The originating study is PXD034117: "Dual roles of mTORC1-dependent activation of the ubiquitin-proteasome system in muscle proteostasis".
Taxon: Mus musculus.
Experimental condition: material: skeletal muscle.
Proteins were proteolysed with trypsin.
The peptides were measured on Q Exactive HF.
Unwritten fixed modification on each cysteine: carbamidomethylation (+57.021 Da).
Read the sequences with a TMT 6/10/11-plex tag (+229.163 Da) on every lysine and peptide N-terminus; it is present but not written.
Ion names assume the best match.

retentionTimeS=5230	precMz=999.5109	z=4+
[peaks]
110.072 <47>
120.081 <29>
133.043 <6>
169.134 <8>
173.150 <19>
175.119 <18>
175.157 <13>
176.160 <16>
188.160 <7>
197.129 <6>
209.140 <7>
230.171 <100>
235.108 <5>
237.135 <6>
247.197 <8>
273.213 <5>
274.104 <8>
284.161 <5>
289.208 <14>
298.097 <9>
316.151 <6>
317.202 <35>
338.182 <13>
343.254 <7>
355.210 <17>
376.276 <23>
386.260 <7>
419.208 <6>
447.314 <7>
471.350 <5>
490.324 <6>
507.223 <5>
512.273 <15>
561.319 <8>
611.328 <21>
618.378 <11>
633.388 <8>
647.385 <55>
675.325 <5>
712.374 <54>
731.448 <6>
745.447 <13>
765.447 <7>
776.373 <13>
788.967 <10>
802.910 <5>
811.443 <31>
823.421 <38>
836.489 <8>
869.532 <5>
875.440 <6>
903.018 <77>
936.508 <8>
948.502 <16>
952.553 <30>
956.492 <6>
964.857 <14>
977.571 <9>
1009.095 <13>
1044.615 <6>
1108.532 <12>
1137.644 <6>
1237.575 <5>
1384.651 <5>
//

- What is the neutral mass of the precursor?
  3994.014 Da. Working: subtract the proton mass 1.00728 from the m/z, then multiply by 4.

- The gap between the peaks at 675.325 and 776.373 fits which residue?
  The match is threonine (T): gap 101.048, residue mass 101.048.

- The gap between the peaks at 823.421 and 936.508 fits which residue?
  It works out to 113.087, which fits leucine or isoleucine (L/I) (residue mass 113.084).

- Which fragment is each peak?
  175.119 y(1); 419.208 y(3); 675.325 y(6); 776.373 y(7); 875.440 y(8); 317.202 b(1); 561.319 b(3); 823.421 b(5); 936.508 b(6); 647.385 b(7)++; 745.447 b(9)++; 788.967 b(10)++; 903.018 b(12)++; 952.553 b(13)++; 1009.095 b(14)++; 1044.615 b(15)++; 1137.644 b(17)++; 355.210 y(3)-CH4SO; 611.328 y(6)-CH4SO; 712.374 y(7)-CH4SO; 811.443 y(8)-CH4SO; 948.502 y(9)-CH4SO; 1108.532 y(10)-CH4SO; 1237.575 y(11)-CH4SO; 1384.651 y(12)-CH4SO; 289.208 a(1); 386.260 a(2); 169.134 int(PV-CO); 197.129 int(PV); 209.140 int(HV-CO); 237.135 int(HV); 274.104 int(GES); 284.161 int(PVS); 298.097 int(CH); 316.151 int(SID); 338.182 int(HVT); 471.350 int(IK); 507.223 int(PFFD); 512.273 int(PVSID); 977.571 int(PFFDIK); 110.072 imm(H); 120.081 imm(F); 133.043 imm(C(cam)); 230.171 whole tag

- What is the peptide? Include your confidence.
  SPFFDIKPVSIDVIAGESADFECHVTGAQPM[Oxidation]R
Estimated probability: 0.99
Other contenders: none close

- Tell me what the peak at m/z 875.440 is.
  That's y(8) at m/z 875.440, in other words the last 8 residues (VTGAQPMR), charge 1+.

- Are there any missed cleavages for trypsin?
  No site was missed.